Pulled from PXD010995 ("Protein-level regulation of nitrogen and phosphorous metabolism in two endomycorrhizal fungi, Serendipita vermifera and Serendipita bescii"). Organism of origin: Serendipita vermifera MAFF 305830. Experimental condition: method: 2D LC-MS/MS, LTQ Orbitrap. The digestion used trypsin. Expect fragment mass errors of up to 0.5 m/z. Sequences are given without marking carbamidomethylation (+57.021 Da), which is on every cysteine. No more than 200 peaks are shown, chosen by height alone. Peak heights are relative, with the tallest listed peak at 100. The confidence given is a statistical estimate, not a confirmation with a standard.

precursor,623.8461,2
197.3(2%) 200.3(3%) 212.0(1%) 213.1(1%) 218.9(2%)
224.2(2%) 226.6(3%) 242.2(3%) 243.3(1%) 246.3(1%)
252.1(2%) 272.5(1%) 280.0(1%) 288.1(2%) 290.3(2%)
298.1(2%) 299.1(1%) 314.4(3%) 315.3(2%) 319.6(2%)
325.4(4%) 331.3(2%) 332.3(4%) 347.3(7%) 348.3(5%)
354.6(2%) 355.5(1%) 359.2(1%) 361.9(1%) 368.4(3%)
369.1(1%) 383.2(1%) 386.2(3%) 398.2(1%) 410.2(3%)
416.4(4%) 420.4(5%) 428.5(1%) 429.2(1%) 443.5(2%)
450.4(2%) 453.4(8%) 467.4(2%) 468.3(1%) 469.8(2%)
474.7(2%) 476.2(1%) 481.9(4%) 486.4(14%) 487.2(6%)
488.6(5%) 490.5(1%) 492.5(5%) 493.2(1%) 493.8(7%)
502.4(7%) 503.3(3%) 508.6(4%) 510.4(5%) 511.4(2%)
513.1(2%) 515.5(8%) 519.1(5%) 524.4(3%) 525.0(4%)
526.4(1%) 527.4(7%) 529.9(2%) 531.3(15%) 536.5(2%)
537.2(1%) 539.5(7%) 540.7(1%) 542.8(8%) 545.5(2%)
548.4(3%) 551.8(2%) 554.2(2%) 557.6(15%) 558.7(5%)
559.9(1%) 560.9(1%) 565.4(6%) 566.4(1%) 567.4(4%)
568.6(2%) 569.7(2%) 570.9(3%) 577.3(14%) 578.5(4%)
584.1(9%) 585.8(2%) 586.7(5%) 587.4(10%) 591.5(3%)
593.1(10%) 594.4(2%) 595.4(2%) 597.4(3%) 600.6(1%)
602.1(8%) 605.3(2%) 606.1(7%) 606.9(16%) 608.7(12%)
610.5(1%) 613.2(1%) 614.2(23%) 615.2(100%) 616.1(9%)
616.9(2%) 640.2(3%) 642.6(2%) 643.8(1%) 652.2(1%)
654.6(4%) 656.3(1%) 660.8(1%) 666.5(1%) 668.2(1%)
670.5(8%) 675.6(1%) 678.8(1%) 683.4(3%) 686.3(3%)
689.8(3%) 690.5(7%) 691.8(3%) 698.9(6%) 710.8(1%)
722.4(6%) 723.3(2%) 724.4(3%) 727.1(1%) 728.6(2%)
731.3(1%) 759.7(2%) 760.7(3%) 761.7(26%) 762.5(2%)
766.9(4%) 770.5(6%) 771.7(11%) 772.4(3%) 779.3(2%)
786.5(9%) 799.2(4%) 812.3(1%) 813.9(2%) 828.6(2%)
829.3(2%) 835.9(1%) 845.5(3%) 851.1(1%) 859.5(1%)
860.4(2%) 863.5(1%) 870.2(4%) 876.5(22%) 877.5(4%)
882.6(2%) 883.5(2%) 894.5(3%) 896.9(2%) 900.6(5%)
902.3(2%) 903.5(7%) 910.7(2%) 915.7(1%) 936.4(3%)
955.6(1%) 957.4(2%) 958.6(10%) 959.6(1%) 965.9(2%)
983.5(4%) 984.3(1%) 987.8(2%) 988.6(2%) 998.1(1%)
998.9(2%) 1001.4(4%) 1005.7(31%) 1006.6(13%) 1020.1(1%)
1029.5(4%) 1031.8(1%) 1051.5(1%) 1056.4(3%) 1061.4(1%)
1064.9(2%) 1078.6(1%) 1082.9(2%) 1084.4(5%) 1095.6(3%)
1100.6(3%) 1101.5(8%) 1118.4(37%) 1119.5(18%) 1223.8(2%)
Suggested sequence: KLEDAITETVK, probability 0.99
Error: -3.2 ppm
Intensity explained: 39%
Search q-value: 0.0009
Protein match: Transcriptional coregulator SSA1 (M408DRAFT_14736, A0A0C2X286)
Protein's organism: Serendipita vermifera
Annotated peaks: 347.3 = y3, 486.4 = b4, 539.5 = b5-H2O, 557.6 = b5, 558.7 = b5 isotope, 577.3 = y5, 578.5 = y5 isotope, 615.2 = prec-H2O 2+, 670.5 = b6, 690.5 = y6, 761.7 = y7, 762.5 = y7 isotope, 771.7 = b7, 876.5 = y8, 877.5 = y8 isotope, 882.6 = b8-H2O, 900.6 = b8, 1005.7 = y9, 1006.6 = y9 isotope, 1118.4 = y10, 1119.5 = y10 isotope